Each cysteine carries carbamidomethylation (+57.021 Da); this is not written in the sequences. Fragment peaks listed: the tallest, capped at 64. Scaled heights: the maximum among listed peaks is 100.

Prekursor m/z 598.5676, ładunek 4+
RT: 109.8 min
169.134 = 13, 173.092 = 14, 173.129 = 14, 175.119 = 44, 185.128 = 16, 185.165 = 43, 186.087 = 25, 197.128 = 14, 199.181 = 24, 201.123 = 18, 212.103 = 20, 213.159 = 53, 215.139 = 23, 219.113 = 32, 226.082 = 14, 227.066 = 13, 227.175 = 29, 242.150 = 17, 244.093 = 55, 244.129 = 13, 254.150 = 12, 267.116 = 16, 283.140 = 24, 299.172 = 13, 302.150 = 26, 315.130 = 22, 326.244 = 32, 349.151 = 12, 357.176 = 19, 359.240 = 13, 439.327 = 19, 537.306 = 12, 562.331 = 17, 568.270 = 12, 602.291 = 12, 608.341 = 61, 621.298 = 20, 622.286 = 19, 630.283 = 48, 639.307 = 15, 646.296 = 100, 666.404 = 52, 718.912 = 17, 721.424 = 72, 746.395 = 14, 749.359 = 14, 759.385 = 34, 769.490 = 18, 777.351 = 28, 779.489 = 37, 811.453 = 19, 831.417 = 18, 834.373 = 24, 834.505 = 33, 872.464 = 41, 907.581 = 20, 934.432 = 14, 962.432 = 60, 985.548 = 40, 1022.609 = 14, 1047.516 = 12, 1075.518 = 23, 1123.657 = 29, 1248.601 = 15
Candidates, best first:
1. QDLPNAMNAAEITDKLGLHALR (0.99)
Bond coverage: 13 of 21; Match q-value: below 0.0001; From protein: ADP-ribosylation factor (arf2b, A0A8P4G0C7); Protein positions: 128-149; Observed mass: 2390.241 Da
Matched peaks: 175.119 [y1], 226.082 [b2-H2O], 227.066 [b2-NH3], 244.093 [b2], 283.140 [PNA internal], 357.176 [b3], 359.240 [y3], 562.331 [y10++], 568.270 [b5], 621.298 [b6-H2O], 622.286 [b6-NH3], 639.307 [b6], 666.404 [y6], 718.912 [y13++], 779.489 [y7], 811.453 [y15++], 907.581 [y8], 1022.609 [y9], 1123.657 [y10]

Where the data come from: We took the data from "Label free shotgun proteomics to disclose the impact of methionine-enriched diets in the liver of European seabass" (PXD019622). The sample material stems from Dicentrarchus labrax. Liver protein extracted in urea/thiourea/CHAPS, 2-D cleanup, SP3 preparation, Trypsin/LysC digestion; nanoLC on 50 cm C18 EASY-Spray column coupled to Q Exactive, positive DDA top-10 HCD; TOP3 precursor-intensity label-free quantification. Recorded for this sample: material: liver; time: 85 days of feeding. Protease used: trypsin. The experiment used Q Exactive as its mass spectrometer.